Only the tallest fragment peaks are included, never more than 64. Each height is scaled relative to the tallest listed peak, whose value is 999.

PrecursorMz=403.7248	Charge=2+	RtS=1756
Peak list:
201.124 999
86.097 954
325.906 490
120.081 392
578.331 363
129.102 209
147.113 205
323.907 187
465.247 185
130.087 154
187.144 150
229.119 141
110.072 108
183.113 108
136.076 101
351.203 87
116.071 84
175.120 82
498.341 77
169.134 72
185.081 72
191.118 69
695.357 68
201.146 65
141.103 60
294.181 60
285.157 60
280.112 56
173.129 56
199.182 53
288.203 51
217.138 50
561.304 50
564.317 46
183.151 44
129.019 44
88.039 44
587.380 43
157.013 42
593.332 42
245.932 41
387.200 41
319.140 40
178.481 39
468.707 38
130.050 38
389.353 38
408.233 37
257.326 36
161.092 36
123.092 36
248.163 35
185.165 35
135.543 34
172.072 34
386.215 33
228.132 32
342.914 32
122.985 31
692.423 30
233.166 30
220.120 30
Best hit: DLLNGFK
ID confidence: 99%
PTMs: none | Elemental formula: C37H59N9O11 | Monoisotopic mass: 805.4334 Da | Mass error: +2.0 ppm | Bonds covered: 5 of 6 | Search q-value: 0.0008 | Residues the ladder does not order: D1-L2
Annotated peaks: 147.113 is y1; 294.181 is y2; 351.203 is y3; 465.247 is y4; 578.331 is y5; 229.119 is b2; 129.102 is y1-H2O; 130.087 is y1-NH3; 561.304 is y5-NH3; 88.039 is a1; 201.124 is a2; 172.072 is int NG; 285.157 is int LNG; 319.140 is int NGF; 86.097 is imm(L/I); 120.081 is imm(F)

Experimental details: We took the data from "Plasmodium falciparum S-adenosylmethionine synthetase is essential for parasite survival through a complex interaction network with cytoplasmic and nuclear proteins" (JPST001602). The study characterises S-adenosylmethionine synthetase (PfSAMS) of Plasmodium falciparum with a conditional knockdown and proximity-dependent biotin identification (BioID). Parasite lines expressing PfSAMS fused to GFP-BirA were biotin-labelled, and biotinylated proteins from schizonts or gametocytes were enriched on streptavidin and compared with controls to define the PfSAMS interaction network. Sample details: organism: Plasmodium falciparum; strain: NF54; extract: streptavidin pull-down of biotinylated proteins; method: nanoLC-MS/MS Orbitrap Exploris 480 DDA positive mode. Protease: trypsin. Which fragmentation method? HCD.